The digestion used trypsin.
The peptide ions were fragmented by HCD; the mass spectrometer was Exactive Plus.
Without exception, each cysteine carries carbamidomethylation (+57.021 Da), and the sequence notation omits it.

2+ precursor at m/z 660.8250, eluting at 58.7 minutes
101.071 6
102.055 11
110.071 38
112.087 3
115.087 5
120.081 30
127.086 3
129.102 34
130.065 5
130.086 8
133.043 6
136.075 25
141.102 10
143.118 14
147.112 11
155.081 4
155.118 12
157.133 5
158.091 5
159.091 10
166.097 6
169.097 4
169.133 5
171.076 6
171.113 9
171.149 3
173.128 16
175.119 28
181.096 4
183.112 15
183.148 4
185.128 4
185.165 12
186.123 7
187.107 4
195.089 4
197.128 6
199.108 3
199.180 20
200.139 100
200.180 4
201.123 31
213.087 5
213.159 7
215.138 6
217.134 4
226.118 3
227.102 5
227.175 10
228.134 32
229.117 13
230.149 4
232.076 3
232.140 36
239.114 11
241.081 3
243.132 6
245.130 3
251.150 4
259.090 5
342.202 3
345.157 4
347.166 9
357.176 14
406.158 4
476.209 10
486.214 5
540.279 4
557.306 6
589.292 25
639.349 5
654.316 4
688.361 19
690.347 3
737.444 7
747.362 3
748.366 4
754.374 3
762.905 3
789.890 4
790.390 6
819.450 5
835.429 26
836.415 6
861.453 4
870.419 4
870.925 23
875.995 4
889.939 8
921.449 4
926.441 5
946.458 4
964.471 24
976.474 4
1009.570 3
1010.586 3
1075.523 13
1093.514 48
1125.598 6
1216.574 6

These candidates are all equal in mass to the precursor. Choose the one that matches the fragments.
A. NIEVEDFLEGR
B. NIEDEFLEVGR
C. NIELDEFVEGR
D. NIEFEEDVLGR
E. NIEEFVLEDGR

Option E.

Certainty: very high, 99%
Peak identities: 175.12 -> y1; 232.14 -> y2; 347.17 -> y3; 476.21 -> y4; 589.29 -> y5; 688.36 -> y6; 835.43 -> y7; 964.47 -> y8; 1093.51 -> y9; 228.13 -> b2; 357.18 -> b3; 486.21 -> b4; 158.09 -> y1-17; 946.46 -> y8-18; 200.14 -> a2; 185.17 -> internal-VL-28; 213.16 -> internal-VL; 215.14 -> internal-IE-28; 241.08 -> internal-EE-18; 243.13 -> internal-IE; 259.09 -> internal-EE; 342.20 -> internal-VLE; 406.16 -> internal-EEF; 102.06 -> immonium E; 112.09 -> immonium R-17; 120.08 -> immonium F